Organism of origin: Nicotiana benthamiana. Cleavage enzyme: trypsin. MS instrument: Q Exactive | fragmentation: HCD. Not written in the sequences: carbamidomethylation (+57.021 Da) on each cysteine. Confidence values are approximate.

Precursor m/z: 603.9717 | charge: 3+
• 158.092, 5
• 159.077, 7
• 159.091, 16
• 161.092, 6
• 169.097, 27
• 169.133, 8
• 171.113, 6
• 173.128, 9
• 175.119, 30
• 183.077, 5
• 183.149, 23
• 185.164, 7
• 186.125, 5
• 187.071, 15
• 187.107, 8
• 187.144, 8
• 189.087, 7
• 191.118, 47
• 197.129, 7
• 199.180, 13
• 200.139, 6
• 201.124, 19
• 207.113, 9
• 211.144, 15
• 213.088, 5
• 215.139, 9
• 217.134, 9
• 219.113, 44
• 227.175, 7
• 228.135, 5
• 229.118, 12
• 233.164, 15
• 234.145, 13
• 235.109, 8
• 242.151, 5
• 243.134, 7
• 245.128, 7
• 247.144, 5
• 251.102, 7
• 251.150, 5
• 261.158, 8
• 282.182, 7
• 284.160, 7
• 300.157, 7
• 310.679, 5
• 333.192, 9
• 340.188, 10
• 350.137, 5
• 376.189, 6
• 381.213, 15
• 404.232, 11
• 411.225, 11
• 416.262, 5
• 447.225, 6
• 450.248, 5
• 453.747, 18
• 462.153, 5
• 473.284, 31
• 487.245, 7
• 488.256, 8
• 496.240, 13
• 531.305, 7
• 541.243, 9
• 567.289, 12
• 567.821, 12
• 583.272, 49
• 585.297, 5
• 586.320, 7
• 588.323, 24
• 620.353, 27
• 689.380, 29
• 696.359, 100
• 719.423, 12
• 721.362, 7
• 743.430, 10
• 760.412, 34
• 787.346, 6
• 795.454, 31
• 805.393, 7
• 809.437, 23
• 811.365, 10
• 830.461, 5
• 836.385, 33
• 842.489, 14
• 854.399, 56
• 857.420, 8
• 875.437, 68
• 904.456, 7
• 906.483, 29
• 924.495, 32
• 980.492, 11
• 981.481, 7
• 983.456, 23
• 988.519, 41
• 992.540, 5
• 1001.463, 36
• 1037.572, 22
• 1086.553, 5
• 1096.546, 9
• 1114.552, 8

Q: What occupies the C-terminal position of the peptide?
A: Residue: lysine (K).

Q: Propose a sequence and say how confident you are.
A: EAIRDPGDFLLSDFSK
Confidence: almost certain

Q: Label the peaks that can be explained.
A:
mz,ion
183.077,b2-H2O
234.145,y2
350.137,int. SDF
376.189,int. DFL
381.213,y3
496.240,y4
567.289,b5-H2O
583.272,y5
585.297,b5
696.359,y6
721.362,b7-H2O
809.437,y7
836.385,b8-H2O
854.399,b8
983.456,b9-H2O
1001.463,b9
1086.553,a10
1096.546,b10-H2O
1114.552,b10
Probably co-isolated: APLEVFVQFR, charge 2, m/z 603.34; its peaks: b2 169.097, y1 175.119, b3 282.182, b4 411.225, y3 450.248, y6 795.454, y7 924.495, y8 1037.572